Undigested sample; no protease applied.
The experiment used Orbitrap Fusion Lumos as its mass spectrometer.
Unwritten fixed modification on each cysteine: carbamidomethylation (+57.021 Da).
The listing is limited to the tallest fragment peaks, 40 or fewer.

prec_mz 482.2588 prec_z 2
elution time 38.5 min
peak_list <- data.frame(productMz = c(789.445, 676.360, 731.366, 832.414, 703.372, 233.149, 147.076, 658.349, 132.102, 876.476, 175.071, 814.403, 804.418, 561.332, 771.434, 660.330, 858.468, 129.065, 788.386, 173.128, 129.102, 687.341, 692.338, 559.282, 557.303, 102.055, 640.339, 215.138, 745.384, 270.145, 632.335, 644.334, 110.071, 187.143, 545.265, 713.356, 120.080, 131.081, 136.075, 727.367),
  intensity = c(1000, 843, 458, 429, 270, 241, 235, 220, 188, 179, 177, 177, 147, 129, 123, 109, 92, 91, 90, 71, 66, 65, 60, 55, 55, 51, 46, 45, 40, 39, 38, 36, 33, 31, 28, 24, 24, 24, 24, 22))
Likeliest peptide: SSIDRTATL
Assignment confidence: 99%
Calculated monoisotopic mass: 962.5033 Da | Share of listed intensity explained: 86% | Cleavages seen: 8 of 8 | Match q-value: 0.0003 | Residues whose order the peaks leave open: none
Assigned peaks: 132.102 (y1); 147.076 (a2); 175.071 (b2); 215.138 (y2-H2O); 233.149 (y2); 270.145 (b3-H2O); 559.282 (b5); 561.332 (y5); 632.335 (a6); 658.349 (y6-H2O); 660.330 (b6); 676.360 (y6); 703.372 (a7); 713.356 (b7-H2O); 731.366 (b7); 771.434 (y7-H2O); 789.445 (y7); 804.418 (a8); 814.403 (b8-H2O); 832.414 (b8); 858.468 (y8-H2O); 876.476 (y8)